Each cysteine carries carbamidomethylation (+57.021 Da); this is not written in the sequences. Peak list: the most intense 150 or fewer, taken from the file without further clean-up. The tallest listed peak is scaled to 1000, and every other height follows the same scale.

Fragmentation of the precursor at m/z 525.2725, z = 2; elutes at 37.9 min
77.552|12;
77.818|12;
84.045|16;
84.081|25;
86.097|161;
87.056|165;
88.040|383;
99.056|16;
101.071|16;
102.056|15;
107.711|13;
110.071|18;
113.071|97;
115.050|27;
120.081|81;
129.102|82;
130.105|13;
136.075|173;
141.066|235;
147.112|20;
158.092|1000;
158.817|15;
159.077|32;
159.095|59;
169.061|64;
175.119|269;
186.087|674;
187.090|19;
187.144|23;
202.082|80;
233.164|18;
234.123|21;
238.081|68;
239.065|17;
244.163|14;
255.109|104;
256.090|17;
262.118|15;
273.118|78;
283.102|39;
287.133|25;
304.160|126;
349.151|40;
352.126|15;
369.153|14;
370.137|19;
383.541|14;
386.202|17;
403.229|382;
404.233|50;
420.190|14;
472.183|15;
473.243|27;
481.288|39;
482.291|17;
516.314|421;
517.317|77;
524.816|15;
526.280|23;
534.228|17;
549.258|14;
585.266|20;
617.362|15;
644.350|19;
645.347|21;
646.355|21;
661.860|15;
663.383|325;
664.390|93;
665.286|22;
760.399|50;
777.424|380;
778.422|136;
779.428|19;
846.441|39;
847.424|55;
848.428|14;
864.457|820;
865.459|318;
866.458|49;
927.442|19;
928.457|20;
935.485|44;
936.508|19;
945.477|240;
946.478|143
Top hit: NASNFIVER (prob. 99%)
Modified residues: none
Explained intensity: 78%
Bonds covered: 8 of 8
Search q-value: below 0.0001
From protein: Catalase (A0A7M7QCG1)
Position in protein: 571-579
Protein's organism: Nasonia vitripennis
Residues the ladder does not order: none
Peak assignments: 158.092 -> a2, 864.457 -> y7, 186.087 -> b2, 516.314 -> y4, 403.229 -> y3, 777.424 -> y6, 663.383 -> y5, 865.459 -> y7 13C, 175.119 -> y1, 141.066 -> int. AS-H2O, 87.056 -> a1, 86.097 -> immonium L/I, 778.422 -> y6 13C, 304.160 -> y2, 255.109 -> b3-H2O, 664.390 -> y5 13C, 120.081 -> immonium F, 202.082 -> int. SN, 273.118 -> b3, 517.317 -> y4 13C, 169.061 -> b2-NH3, 159.095 -> a2 13C, 847.424 -> y7-NH3, 404.233 -> y3 13C, 760.399 -> y6-NH3, 866.458 -> y7 13C2, 935.485 -> y8, 349.151 -> int. SNF, 846.441 -> y7-H2O, 159.077 -> int. AS, 287.133 -> y2-NH3, 234.123 -> int. NF-CO, 646.355 -> y5-NH3, 187.090 -> b2 13C, 779.428 -> y6 13C2, 370.137 -> b4-NH3, 534.228 -> b5, 386.202 -> y3-NH3, 256.090 -> b3-NH3, 84.045 -> immonium E-H2O, 262.118 -> int. NF, 102.056 -> immonium E, 848.428 -> y7-NH3 13C, 369.153 -> b4-H2O

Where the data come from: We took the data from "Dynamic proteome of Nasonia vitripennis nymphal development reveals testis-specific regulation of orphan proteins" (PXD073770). The sample under study is from Nasonia vitripennis. Proteolytic enzyme: trypsin. Note that the instrument was Q Exactive HF.